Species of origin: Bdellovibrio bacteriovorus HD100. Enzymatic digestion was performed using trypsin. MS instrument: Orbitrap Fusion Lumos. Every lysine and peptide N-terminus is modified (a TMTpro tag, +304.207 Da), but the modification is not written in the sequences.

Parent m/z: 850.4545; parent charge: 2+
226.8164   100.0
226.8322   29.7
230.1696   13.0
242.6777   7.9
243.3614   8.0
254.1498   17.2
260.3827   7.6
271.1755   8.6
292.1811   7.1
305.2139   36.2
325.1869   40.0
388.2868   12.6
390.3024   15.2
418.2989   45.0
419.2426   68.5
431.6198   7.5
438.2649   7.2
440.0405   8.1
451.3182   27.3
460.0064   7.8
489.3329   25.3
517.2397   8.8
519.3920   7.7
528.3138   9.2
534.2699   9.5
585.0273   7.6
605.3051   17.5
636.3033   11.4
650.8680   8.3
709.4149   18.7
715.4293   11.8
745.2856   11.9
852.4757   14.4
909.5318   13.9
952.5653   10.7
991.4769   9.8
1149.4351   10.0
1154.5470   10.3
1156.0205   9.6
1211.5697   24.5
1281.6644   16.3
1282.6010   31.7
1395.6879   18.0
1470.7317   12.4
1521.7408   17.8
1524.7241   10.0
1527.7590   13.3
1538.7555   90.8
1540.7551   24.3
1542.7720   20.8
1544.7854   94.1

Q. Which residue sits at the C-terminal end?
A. Arginine, symbol R.

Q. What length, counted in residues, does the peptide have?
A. Number of residues: 13.

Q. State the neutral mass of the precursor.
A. A neutral mass of 1698.894 Da follows from (m/z − 1.00728) × 2.

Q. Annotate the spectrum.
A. 419.24 y3 +MLR; 534.27 y4 +D; 605.31 y5 +A; 991.48 y9; 1154.55 y10 +Y; 1211.57 y11 +G; 1282.60 y12 +A; 418.30 b1 +I; 489.33 b2 +A; 709.41 b4 +GY; 909.53 b6 +SL; 1281.66 b10; 271.18 y2-NH3; 517.24 y4-NH3; 390.30 a1; 305.21 intact tag

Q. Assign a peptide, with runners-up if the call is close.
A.
1) IAGYSLGEADMLR, almost certain, 99%

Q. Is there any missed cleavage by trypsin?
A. None.

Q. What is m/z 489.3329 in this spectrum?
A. The peak at m/z 489.3329 is b2: the first 2 residues (IA), charge 1+.

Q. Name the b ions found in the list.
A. b1, b2, b4, b6 and b10.